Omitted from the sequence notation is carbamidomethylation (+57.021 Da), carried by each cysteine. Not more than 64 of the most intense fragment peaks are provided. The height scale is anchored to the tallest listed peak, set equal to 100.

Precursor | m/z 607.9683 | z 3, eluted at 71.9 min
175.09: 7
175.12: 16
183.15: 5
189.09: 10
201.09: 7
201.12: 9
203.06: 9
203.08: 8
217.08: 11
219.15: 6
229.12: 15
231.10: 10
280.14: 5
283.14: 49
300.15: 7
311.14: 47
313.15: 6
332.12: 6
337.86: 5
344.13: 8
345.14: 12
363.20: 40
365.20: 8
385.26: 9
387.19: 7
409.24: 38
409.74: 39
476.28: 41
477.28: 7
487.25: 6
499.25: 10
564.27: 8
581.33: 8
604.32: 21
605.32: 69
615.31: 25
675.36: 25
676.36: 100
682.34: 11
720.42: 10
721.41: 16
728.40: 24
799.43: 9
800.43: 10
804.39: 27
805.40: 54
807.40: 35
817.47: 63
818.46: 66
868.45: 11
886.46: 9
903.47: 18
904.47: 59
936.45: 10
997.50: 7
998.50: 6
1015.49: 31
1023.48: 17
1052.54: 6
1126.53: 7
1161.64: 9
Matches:
- KTQEQLASEMAELTSR | 99%
Precursor mass error: -5.9 ppm | Bonds covered: 11 of 15 | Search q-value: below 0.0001 | Observed mass: 1820.883 Da
Assigned peaks:
175.12  y1
363.20  y3
476.28  y4
605.32  y5
676.36  y6
807.40  y7
936.45  y8
1023.48  y9
487.25  b4
615.31  b5
728.40  b6
799.43  b7
886.46  b8
1015.49  b9
868.45  b8-H2O
997.50  b9-H2O
499.25  b9-H2O++
Another precursor seems to contribute: AASDIAMTELPPTHPIR, charge 3, m/z 607.31; its peaks: b4 345.14, y3 385.26, y6 720.42, y7 817.47

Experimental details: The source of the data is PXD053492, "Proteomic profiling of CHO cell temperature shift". Source species: Cricetulus griseus. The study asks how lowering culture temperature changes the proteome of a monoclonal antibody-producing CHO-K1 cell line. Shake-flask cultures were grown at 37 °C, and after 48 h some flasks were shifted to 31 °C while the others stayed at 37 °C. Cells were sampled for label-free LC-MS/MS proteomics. The sample: strain: CHO-K1 (monoclonal antibody producing); material: cells; medium: SFM-II; treatment: temperature shift to 31 °C. The protease here was trypsin. Spectra were acquired by HCD fragmentation; the instrument was Orbitrap Eclipse.